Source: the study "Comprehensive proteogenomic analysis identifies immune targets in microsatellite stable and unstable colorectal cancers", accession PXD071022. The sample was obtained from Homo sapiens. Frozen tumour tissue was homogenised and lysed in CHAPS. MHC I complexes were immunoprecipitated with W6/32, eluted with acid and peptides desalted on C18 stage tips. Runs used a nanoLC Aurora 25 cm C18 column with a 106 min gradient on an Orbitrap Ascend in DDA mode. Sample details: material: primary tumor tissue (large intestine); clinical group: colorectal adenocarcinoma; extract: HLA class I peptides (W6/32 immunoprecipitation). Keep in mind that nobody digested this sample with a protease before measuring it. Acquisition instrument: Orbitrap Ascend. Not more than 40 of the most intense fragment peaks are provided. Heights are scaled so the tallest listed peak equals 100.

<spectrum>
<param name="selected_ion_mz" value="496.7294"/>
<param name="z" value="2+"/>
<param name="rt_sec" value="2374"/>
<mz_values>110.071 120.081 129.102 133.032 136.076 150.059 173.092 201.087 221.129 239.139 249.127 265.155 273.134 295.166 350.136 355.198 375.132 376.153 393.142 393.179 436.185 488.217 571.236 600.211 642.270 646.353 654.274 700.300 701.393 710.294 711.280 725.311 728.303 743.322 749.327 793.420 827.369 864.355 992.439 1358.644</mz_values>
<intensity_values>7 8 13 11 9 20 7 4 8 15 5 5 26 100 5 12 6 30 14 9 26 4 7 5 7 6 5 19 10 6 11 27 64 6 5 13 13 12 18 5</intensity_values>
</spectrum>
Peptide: KDMESHVF
Confidence: very strong, 99%
Alternative assignments: none close
Molecular formula: C43H65N11O14S | Calculated monoisotopic mass: 991.4433 Da | Mass error: +0.9 ppm | Matched intensity: 23% | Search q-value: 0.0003 | Source protein: Mediator of RNA polymerase II transcription subunit 15 (MED15, Q96RN5) | Neutral mass: 991.444 Da
Assignments: y2 +VF = 265.155 | y6 = 749.327 | y7 +D = 864.355 | b6 = 728.303 | b7 +V = 827.369 | b6-H2O = 710.294 | b6-NH3 = 711.280 | precursor-NH3(2+) = 488.217 | H immonium = 110.071 | F immonium = 120.081